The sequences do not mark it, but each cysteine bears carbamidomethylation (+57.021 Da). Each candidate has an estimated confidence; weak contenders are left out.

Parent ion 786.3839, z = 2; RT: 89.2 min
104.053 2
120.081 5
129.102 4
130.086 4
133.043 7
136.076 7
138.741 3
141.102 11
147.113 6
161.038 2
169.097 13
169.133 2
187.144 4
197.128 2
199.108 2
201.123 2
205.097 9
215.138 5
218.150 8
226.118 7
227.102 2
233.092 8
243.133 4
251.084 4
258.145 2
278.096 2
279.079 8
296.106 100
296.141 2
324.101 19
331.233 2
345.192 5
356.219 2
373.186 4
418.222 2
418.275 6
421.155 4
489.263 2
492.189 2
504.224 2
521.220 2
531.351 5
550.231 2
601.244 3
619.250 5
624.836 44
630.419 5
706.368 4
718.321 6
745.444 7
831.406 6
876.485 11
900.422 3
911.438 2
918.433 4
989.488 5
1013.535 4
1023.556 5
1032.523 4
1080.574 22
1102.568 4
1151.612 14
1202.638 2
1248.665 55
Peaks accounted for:
y1 +K: 147.113
y2 +A: 218.150
y3 +I: 331.233
y5 +IS: 531.351
y6 +V: 630.419
y7 +D: 745.444
y8 +M: 876.485
y9 +F: 1023.556
y10 +G: 1080.574
y11 +A: 1151.612
y12 +P: 1248.665
y12(2+): 624.836
y13(2+) +Y: 706.368
b2 +CY: 324.101
b3 +P: 421.155
b4 +A: 492.189
y1-H2O: 129.102
y1-NH3: 130.086
y2-NH3: 201.123
a1: 133.043
a2: 296.106
int(PA-CO): 141.102
int(PA): 169.097
int(GF): 205.097
int(PAG): 226.118
int(PAGF): 373.186
int(PAGFM): 504.224
int(PAGFMD): 619.250
imm. M: 104.053
imm. F: 120.081
imm. Y: 136.076
Call: CYPAGFMDVISIAK
Est. probability: 99%
Runners-up: n/a
Molecular formula: C71H110N16O20S2
Calculated monoisotopic mass: 1570.7524 Da
Backbone bonds with an ion: 12 of 13
Protein: 40S ribosomal protein S4 (AXG93_2167s1280, A0A176W437)
Location: 81-94
Stretches of unproven order: I10-S11

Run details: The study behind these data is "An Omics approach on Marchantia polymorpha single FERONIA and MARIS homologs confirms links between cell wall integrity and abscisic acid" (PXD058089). Taxon: Marchantia polymorpha. The sample: run type: fraction series; material: thallus with rhizoids; pooled conditions: Tak-1, Tak-2, Mpfer-1, Mpmri-1; extract: strong cation exchange fractionation; fraction: SCX fraction 5. Proteins were subjected to digestion with trypsin. Mass spectrometer: Q Exactive Plus. Fragmentation method: HCD.